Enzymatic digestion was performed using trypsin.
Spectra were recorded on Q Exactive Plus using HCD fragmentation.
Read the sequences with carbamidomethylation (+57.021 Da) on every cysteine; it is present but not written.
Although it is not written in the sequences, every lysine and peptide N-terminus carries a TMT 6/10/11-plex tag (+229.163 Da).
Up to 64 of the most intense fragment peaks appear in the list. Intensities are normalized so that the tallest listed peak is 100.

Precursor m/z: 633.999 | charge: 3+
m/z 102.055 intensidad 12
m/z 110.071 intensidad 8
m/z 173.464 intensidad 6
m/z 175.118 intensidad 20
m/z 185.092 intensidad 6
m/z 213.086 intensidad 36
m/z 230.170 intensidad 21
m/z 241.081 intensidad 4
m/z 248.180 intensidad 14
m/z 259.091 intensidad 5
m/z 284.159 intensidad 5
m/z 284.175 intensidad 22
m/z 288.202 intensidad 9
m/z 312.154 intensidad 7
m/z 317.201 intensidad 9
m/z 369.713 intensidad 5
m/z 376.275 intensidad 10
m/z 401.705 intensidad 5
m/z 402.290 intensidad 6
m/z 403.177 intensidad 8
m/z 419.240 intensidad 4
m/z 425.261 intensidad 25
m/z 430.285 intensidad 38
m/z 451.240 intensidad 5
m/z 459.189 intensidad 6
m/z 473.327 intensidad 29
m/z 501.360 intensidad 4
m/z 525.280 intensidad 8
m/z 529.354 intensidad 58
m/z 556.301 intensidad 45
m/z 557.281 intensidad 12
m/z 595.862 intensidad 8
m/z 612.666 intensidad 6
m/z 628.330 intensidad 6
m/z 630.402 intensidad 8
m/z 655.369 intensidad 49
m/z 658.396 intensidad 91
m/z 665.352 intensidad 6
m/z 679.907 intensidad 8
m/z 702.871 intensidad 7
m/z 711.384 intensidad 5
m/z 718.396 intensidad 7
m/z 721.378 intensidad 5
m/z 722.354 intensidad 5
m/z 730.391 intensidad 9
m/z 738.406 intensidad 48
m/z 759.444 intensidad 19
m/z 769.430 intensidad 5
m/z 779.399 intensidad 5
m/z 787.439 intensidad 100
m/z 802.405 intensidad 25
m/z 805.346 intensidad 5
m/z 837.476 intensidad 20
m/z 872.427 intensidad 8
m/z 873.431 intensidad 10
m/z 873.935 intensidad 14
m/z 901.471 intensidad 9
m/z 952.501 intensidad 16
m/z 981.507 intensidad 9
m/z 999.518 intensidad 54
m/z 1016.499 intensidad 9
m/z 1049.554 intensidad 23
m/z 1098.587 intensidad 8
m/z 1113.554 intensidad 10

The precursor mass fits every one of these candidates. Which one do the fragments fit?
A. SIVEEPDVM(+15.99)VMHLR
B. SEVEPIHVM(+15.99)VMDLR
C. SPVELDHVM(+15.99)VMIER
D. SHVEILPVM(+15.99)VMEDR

It's A: SIVEEPDVM(+15.99)VMHLR.

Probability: 99%
Fragment matches: 787.439 -> b5, 658.396 -> b4, 529.354 -> b3, 999.518 -> b7, 655.369 -> y5, 738.406 -> y6-64, 556.301 -> y4, 430.285 -> b2, 213.086 -> int PD, 802.405 -> y6, 425.261 -> y3, 1049.554 -> y9-64, 230.170 -> intact tag, 837.476 -> y7-64, 175.118 -> y1, 759.444 -> a5, 952.501 -> y8-64, 557.281 -> y9(2+), 102.055 -> imm(E), 1113.554 -> y9, 288.202 -> y2, 317.201 -> b1, 981.507 -> b7-18, 1016.499 -> y8, 901.471 -> y7, 630.402 -> a4, 110.071 -> imm(H), 525.280 -> y9-64(2+), 1098.587 -> b8, 312.154 -> int PDV, 459.189 -> int PDVM(+15.99), 402.290 -> a2, 628.330 -> parent-17(3+), 612.666 -> parent-64(3+), 185.092 -> int PD-28, 451.240 -> y7(2+), 259.091 -> int EE, 769.430 -> b5-18, 401.705 -> y6(2+), 501.360 -> a3, 419.240 -> y7-64(2+), 241.081 -> int EE-18